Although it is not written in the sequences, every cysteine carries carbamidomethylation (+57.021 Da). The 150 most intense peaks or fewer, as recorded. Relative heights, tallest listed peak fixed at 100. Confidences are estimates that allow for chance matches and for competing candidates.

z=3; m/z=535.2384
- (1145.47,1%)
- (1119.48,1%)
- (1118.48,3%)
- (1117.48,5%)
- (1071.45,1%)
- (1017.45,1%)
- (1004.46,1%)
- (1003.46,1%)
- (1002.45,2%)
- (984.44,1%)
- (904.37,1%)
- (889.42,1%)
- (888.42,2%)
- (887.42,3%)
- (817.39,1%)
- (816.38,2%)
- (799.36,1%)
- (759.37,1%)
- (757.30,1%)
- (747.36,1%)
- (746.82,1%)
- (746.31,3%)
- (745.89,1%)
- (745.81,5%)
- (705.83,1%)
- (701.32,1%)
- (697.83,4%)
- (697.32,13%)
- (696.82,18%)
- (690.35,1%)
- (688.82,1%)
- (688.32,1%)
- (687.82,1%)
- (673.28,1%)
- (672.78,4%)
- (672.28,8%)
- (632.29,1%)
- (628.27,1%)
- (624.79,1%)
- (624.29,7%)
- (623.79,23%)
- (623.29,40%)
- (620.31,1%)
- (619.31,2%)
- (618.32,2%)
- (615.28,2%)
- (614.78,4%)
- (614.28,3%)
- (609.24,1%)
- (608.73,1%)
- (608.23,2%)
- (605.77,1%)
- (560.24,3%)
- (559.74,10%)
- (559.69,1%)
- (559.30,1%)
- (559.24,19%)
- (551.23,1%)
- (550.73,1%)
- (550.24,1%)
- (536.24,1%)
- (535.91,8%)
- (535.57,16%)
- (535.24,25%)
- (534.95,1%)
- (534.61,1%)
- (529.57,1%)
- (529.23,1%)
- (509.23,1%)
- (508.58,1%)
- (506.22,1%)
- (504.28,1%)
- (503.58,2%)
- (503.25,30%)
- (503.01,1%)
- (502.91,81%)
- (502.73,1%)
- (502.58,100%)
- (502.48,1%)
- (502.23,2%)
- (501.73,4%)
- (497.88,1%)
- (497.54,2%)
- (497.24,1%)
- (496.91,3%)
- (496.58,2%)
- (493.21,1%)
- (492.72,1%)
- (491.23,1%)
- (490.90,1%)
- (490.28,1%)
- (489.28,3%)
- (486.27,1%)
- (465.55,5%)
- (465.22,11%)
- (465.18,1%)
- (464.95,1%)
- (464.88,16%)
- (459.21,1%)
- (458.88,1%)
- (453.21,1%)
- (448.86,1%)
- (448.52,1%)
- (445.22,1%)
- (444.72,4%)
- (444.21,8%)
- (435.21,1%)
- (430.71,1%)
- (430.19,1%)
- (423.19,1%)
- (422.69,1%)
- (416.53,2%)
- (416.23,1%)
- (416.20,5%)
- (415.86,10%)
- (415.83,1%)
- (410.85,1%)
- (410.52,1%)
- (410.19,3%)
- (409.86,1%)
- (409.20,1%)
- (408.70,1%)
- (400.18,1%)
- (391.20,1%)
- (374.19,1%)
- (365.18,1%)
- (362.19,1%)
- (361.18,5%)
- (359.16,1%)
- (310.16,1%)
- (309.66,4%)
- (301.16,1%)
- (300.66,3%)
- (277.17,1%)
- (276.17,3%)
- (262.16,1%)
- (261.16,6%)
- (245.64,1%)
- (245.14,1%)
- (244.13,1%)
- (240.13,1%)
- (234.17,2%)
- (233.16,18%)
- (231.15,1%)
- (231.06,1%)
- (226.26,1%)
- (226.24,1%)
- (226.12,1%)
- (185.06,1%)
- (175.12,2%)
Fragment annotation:
precursor-H3PO4^3+	502.58
precursor-H3PO4^3+ 13C	502.91
y11-H3PO4^2+	623.29
precursor-H3PO4^3+ 13C2	503.25
precursor^3+	535.24
y11-H3PO4^2+ 13C	623.79
y10-H3PO4^2+	559.24
a2	233.16
y12-H3PO4^2+	696.82
precursor^3+ 13C	535.57
y12-H3PO4^2+ 13C	697.32
y10-H3PO4^2+ 13C	559.74
precursor^3+ 13C2	535.91
y11^2+	672.28
y8-H3PO4^2+	444.21
y11-H3PO4^2+ 13C2	624.29
b2	261.16
y10-H3PO4	1117.48
y3	361.18
y12^2+	745.81
y12-H3PO4^2+ 13C2	697.83
y11^2+ 13C	672.78
y9-H3PO4^2+	501.73
y5^2+	309.66
y8-H3PO4^2+ 13C	444.72
y12^2+ 13C	746.31
int FK	276.17
y4	489.28
y10-H3PO4 13C	1118.48
y10-H3PO4^2+ 13C2	560.24
y5-H2O^2+	300.66
y8-H3PO4	887.42
a2 13C	234.17
y1	175.12
y9-H3PO4	1002.45
precursor-H3PO4^3+ 13C3	503.58
y10^2+	608.23
b5	619.31
y7-H3PO4	816.38
y9-H3PO4^2+ 13C	502.23
y5	618.32
y12^3+	497.54
y12^3+ 13C	497.88
y11^3+	448.52
y7-H3PO4^2+	408.70
y11^2+ 13C2	673.28
y4^2+	245.14
y9-H3PO4 13C	1003.46
int FKDD	506.22
int KDD	359.16
y10^2+ 13C	608.73
y12^2+ 13C2	746.82
b2 13C	262.16
y6-H2O^2+	365.18
b4-NH3^2+	244.13
b4	504.28
y10-H3PO4 13C2	1119.48
y5-H2O^2+ 13C	301.16
y5^2+ 13C	310.16
y3 13C	362.19
y4 13C	490.28
int FKD	391.20
y8-H3PO4^2+ 13C2	445.22
precursor^3+ 13C3	536.24
y7-H3PO4 13C	817.39
y11^3+ 13C	448.86
b5 13C	620.31
y7-H3PO4^2+ 13C	409.20
y11-H3PO4^2+ 13C3	624.79
precursor-H2O^3+ 13C	529.57
y6	747.36
y10^2+ 13C2	609.24
y9-H3PO4^2+ 13C2	502.73
y6^2+	374.19
precursor-H2O^3+	529.23
b9-H3PO4	1017.45
y8^2+	493.21
y4^2+ 13C	245.64
int FK 13C	277.17
int DD	231.06
y9-H3PO4 13C2	1004.46
b9-H3PO4^2+	509.23
b4-H2O	486.27
b6	690.35
int KDDA	430.19
b7-H3PO4	759.37
Interpretation: IFKDDAS(+79.97)EEKGER (firm, 99%)
Modified residues: phosphorylation on S7
Formula: C64H103N18O28P
Mass error: +0.4 ppm
Explained intensity: 85%
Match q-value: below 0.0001
From protein: T-complex protein 1 subunit beta (CCT2, Q940P8)
Location: 6-18

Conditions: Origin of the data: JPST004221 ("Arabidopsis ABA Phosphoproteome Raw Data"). Source species: Arabidopsis thaliana. Proteins were digested with trypsin. Instrument = Q Exactive; fragmentation = HCD.